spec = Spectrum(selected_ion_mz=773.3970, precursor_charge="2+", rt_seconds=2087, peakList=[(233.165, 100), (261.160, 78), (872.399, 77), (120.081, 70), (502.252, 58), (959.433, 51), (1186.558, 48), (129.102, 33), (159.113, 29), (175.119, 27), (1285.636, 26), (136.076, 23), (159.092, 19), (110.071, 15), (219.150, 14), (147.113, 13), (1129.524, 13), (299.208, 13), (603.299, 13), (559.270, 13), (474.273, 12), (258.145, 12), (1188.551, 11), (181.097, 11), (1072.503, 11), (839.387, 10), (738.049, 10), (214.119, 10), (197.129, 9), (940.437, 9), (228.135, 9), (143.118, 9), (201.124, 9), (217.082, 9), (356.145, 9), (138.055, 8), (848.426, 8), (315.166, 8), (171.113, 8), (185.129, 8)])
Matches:
1. IFVGGLSPD(+57.02)TPEEK | 70%
Ions assigned:
- 233.165: a2
- 261.160: b2
- 872.399: y7
- 120.081: immonium F
- 502.252: y4
- 959.433: y8
- 1186.558: y11
- 129.102: y1-H2O
- 1285.636: y12
- 147.113: y1
- 603.299: y5
- 474.273: b5
- 258.145: y2-H2O
- 214.119: internal-VGG
- 228.135: internal-GGL
- 143.118: internal-GL-CO
- 201.124: internal-LS
- 356.145: internal-PEE
- 315.166: internal-GGLS
- 171.113: internal-GL

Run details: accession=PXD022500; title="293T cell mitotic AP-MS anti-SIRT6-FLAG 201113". The sample was prepared from Homo sapiens. Sample details: strain: HEK293T; material: cells; treatment: paclitaxel (mitotic arrest); time: mitosis; medium: DMEM with 10% fetal bovine serum; extract: anti-FLAG immunoprecipitation, in-gel digest. The digesting enzyme was trypsin. Precursors were fragmented using HCD; instrument: Q Exactive HF.